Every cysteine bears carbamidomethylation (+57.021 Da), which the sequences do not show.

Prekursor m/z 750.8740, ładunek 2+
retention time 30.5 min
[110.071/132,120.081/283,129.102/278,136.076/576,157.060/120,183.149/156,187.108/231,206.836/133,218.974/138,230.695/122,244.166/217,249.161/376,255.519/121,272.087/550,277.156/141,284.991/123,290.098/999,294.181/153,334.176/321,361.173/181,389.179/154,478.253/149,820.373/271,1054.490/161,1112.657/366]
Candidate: IYGISFPSTQEMK
Certainty: 90%
Molecular formula: C68H105N15O21S
Backbone bonds with an ion: 4 of 12
Protein match: Probable threonine--tRNA ligase, cytoplasmic (H312_02839, A0A059EYF6)
Residues: 157-169
Species: Anncaliia algerae
Precursor neutral mass: 1499.733 Da
Ions assigned: 820.37 y7+; 1054.49 y9+; 277.16 b2+; 334.18 b3+; 129.10 y1-H2O+; 389.18 y3-H2O+; 249.16 a2+; 120.08 immonium F; 136.08 immonium Y

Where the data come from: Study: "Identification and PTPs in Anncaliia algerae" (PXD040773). Organism: Anncaliia algerae. Recorded for this sample: material: purified polar tubes from germinated spores; extract: sequential extract: 2.5% SDS, then 2.5% SDS with 100 mM DTT. The proteins had been digested by trypsin. Fragmentation: HCD; instrument: Q Exactive HF.